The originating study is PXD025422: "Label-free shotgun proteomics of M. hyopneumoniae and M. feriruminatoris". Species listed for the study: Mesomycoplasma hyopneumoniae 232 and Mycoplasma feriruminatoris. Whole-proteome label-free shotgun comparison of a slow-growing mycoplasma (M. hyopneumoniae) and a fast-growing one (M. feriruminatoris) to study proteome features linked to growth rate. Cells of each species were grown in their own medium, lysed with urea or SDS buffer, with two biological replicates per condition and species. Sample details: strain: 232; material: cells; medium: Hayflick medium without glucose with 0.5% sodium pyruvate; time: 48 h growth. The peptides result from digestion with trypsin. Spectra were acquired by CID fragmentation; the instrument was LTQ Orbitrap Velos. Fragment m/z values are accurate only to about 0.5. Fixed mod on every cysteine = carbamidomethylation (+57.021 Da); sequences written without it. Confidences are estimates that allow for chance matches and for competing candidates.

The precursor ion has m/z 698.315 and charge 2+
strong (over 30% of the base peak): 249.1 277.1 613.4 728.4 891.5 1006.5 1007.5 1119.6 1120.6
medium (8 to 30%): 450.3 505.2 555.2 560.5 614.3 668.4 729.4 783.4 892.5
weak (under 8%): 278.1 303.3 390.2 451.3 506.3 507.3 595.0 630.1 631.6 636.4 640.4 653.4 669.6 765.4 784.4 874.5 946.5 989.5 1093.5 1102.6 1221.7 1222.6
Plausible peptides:
  FEIDYDYFQR (99%)
Mods: none; Chemical formula: C66H86N14O20; Calculated mass: 1394.6143 Da; Matched intensity: 95%; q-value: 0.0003; Observed mass: 1394.615 Da
Fragment ions: y2 = 303.3; y3 = 450.3; y4 = 613.4; y5 = 728.4; y6 = 891.5; y7 = 1006.5; y8 = 1119.6; y8 2+ = 560.5; b2 = 277.1; b3 = 390.2; b4 = 505.2; b5 = 668.4; b6 = 783.4; b7 = 946.5; b8 = 1093.5; b9 = 1221.7; y6-NH3 = 874.5; y7-NH3 = 989.5; y8-NH3 = 1102.6; b6-H2O = 765.4; a2 = 249.1; a5 = 640.4; y3 iso1 = 451.3; b4 iso1 = 506.3; y4 iso1 = 614.3; b5 iso1 = 669.6; y5 iso1 = 729.4; b6 iso1 = 784.4; y6 iso1 = 892.5; y7 iso1 = 1007.5; y8 iso1 = 1120.6; b9 iso1 = 1222.6